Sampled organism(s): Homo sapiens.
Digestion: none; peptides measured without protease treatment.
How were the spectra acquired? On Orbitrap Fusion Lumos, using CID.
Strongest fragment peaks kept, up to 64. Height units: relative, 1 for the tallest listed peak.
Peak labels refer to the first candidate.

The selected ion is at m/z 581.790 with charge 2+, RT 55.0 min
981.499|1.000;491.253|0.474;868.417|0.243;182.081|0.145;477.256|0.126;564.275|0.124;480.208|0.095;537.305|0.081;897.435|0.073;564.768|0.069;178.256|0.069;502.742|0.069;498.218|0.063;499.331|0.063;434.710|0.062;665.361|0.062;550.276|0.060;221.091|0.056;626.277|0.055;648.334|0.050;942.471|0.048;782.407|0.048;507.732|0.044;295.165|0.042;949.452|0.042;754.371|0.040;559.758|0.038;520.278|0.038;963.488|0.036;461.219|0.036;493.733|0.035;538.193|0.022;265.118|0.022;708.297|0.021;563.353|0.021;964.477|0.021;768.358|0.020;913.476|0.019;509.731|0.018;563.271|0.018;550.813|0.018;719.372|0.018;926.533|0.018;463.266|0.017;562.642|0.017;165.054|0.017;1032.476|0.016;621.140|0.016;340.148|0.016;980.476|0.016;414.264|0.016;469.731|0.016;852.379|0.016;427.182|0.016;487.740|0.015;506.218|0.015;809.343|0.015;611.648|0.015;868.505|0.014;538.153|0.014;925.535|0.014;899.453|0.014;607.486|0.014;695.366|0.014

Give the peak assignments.
182.08 = y1, 295.17 = y2, 537.31 = y4, 665.36 = y5, 469.73 = y8++, 340.15 = b3, 427.18 = b4, 498.22 = b5, 626.28 = b6, 754.37 = b7, 868.42 = b8, 434.71 = b8++, 981.50 = b9, 491.25 = b9++, 520.28 = y4-NH3, 648.33 = y5-NH3, 719.37 = y6-NH3, 461.22 = y8-NH3++, 480.21 = b5-H2O, 963.49 = b9-H2O, 964.48 = b9-NH3

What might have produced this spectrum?
(pyro)-QLDSAQKNLY (confidence 99%)

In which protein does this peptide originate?
KRAB domain-containing protein 4 (KRBOX4, Q5JUW0), residues 24 to 33; number of other genes with the same peptide: 1.

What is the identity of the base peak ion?
That's b9 at m/z 981.499, in other words the first 9 residues (QLDSAQKNL), charge 1+.

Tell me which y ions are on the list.
y1, y2, y4, y5 and y8.

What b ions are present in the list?
b3, b4, b5, b6, b7, b8 and b9.